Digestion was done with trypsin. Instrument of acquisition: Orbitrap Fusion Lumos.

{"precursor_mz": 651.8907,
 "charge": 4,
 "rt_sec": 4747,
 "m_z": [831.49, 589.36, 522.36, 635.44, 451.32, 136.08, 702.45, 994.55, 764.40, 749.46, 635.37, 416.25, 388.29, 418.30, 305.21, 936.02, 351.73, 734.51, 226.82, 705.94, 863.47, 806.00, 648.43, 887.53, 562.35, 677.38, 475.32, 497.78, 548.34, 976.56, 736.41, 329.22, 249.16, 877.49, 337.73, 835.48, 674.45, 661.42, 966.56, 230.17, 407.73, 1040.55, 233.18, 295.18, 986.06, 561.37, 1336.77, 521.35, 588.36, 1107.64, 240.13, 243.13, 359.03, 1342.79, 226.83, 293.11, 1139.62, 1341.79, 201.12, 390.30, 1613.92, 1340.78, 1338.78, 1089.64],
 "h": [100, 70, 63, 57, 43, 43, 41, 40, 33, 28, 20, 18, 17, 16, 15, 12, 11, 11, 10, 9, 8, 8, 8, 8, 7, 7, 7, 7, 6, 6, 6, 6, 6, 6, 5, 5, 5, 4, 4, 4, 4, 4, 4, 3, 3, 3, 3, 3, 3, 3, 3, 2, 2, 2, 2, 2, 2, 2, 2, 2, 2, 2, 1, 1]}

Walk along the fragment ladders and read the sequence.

Precursor: m/z 651.8907; charge: 4+; neutral mass: 2603.534 Da.

y series, read from the C-terminus, starting from water plus a proton (19.018):
y1 451.32: +432.30 = K(+304.21)
y2 522.36: +71.04 = A
y3 635.44: +113.08 = L/I
y4 734.51: +99.07 = V
Remaining mass between the last y ion and MH+: 1870.03 = residues not identified by this step

b-ion ladder, read starting at the N-terminus, from a single proton (1.007):
b1 418.30: +417.29 = L/I with the terminal +304.21
b2 475.32: +57.02 = G
b3 589.36: +114.04 = N
b4 702.45: +113.09 = L/I
b5 831.49: +129.04 = E
b6 994.55: +163.06 = Y
b7 1107.64: +113.09 = L/I

The complement of y 734.51 lies 763.40 from b 1107.64: residues not identified by this step

From these steps alone: (+304.21)-LGNLEYL(763.40 Da)VLAK(+304.21). L is written for L/I.

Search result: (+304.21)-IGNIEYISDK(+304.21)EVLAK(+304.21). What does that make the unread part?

763.40 = SDK(+304.21)E (calculated 763.404)
Whole peptide: calculated 2603.536 Da, measured 2603.534.

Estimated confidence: very strong, 99%
Fragment assignments: 136.08: imm Y | 201.12: int. IS | 243.13: int. IE | 293.11: int. EY | 305.21: whole tag | 390.30: a1 | 418.30: b1 | 451.32: y1 | 475.32: b2 | 522.36: y2 | 548.34: int. DK(+304.21) | 561.37: a3 | 562.35: int. K(+304.21)E | 589.36: b3 | 635.37: int. SDK(+304.21) | 635.44: y3 | 648.43: y6++ | 661.42: int. K(+304.21)EV | 674.45: a4 | 677.38: int. DK(+304.21)E | 702.45: b4 | 705.94: y7++ | 734.51: y4 | 749.46: y8++ | 764.40: int. SDK(+304.21)E | 806.00: y9++ | 831.49: b5 | 887.53: y10++ | 936.02: b11++ | 966.56: a6 | 994.55: b6 | 1107.64: b7